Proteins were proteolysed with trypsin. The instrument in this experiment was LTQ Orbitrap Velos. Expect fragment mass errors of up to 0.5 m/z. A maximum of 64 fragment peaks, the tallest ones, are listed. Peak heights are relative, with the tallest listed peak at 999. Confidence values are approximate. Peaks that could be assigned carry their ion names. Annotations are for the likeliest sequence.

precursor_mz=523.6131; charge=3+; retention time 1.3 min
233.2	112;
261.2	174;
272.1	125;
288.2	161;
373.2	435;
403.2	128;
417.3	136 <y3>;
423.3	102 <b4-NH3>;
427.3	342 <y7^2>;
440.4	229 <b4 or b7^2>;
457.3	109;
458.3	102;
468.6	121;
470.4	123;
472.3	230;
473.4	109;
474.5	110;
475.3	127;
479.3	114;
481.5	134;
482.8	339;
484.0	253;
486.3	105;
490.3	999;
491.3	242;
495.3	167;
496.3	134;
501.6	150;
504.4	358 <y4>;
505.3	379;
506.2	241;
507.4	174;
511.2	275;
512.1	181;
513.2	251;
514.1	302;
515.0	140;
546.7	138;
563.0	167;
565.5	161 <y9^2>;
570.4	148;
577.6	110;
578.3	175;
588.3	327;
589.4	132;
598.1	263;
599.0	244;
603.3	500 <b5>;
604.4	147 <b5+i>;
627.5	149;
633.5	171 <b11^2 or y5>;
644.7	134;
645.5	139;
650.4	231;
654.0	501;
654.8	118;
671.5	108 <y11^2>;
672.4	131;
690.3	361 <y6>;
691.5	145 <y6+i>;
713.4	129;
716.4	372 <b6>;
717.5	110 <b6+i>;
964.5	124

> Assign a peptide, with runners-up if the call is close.
#1 LNLVYIYGESLER, probability 99%

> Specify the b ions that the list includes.
b5 and b6.

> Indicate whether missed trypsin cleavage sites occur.
No missed sites.